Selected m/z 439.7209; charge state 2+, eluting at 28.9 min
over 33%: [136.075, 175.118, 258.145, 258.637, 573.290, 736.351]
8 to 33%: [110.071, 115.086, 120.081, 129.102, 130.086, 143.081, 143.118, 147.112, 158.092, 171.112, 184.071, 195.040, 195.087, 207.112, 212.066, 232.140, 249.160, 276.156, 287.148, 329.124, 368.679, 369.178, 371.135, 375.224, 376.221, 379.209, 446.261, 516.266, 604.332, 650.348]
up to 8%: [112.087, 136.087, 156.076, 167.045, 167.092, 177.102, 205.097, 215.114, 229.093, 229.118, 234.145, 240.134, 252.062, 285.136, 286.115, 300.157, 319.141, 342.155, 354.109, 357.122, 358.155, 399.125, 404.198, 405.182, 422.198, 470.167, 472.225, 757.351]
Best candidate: NNGFAVEK (0.99)
Modified residues: none
Theoretical neutral mass: 877.4294 Da
Precursor error: -2.4 ppm
Explained intensity: 26%
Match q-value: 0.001
Measured neutral mass: 877.427 Da
Labelled peaks:
- 120.08: F immonium
- 129.10: y_1-H2O+
- 130.09: y_1-NH3+
- 147.11: y_1+
- 212.07: b_2-NH3+
- 229.09: b_2+
- 258.15: y_2-H2O+
- 276.16: y_2+
- 286.12: b_3+
- 300.16: int(AVE)
- 319.14: int(NGF)
- 375.22: y_3+
- 446.26: y_4+
- 650.35: y_6+

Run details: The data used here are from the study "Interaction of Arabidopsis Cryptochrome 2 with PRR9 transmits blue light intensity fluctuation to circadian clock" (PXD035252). In terms of species, the sample is from Arabidopsis thaliana. Experimental condition: genotype: PRR9:PRR9-GFP transgenic; material: seedlings; treatment: blue light 40 µmol m-2 s-1; time: 5 h blue light from ZT0 (ZT5); medium: MS medium with 3% sucrose; extract: GFP-Trap immunoprecipitation of PRR9-GFP, on-bead trypsin digest. Enzyme: trypsin. Instrument: Orbitrap Fusion Lumos, HCD.